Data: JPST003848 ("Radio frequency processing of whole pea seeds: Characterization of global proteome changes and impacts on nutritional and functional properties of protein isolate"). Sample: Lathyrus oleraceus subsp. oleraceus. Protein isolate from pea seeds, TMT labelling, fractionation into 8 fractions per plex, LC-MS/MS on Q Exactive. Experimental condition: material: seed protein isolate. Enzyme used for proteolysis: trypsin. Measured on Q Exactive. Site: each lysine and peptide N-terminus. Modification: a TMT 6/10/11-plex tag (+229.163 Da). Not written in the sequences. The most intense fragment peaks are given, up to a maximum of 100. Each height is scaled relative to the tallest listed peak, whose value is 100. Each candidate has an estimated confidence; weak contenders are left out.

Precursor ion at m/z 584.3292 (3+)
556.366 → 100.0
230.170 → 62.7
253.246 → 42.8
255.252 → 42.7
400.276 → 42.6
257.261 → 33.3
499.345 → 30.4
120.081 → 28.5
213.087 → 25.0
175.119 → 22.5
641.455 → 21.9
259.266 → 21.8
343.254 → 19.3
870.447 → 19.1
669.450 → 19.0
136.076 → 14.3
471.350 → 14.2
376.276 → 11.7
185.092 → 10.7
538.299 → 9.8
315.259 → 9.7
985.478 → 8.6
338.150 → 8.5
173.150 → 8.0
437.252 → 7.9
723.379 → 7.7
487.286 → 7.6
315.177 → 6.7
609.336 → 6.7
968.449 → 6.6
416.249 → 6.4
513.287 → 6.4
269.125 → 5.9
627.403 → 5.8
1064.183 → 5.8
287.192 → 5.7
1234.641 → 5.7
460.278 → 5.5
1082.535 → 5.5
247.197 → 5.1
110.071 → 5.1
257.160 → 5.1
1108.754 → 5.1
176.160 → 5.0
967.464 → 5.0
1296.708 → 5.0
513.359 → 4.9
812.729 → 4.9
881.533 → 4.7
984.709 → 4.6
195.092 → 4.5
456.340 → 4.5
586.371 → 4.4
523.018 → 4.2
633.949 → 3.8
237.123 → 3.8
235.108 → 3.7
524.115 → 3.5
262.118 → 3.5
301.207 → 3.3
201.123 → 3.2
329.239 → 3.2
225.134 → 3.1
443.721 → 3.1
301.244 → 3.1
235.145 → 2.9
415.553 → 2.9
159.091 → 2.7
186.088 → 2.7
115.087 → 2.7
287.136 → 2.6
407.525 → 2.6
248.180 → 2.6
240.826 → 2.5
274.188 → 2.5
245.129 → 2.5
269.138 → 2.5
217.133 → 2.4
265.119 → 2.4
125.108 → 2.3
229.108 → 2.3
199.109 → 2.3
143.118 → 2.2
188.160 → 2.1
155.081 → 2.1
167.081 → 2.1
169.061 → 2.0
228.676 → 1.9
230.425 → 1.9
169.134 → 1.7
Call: LGVGIPDFNATYVR [high, 99%]
Mods: only the fixed ones
Molecular formula: C78[13C]4H128N19[15N]O22
Monoisotopic mass: 1749.9617 Da
Share of listed intensity explained: 60%
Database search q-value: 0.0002
Protein match: HR-like lesion-inducer (KIW84_063726, A0A9D5A837)
Position in protein: 53-66
Taxon: Pisum sativum
Precursor neutral mass: 1749.966 Da
Peak annotations:
- 120.081: imm(F)
- 136.076: imm(Y)
- 175.119: y1
- 185.092: int PD-CO
- 186.088: int NA
- 213.087: int PD
- 230.170: intact tag
- 237.123: int TY-CO
- 257.160: y2-NH3
- 262.118: int FN
- 265.119: int TY
- 269.125: int NAT-H2O
- 274.188: y2
- 287.136: int NAT
- 315.259: a1
- 343.254: b1
- 400.276: b2
- 437.252: y3
- 471.350: a3
- 499.345: b3
- 538.299: y4
- 556.366: b4
- 609.336: y5
- 641.455: a5
- 669.450: b5
- 723.379: y6
- 870.447: y7
- 881.533: b7
- 967.464: y8-H2O
- 968.449: y8-NH3
- 985.478: y8
- 1082.535: y9
- 1296.708: b11-H2O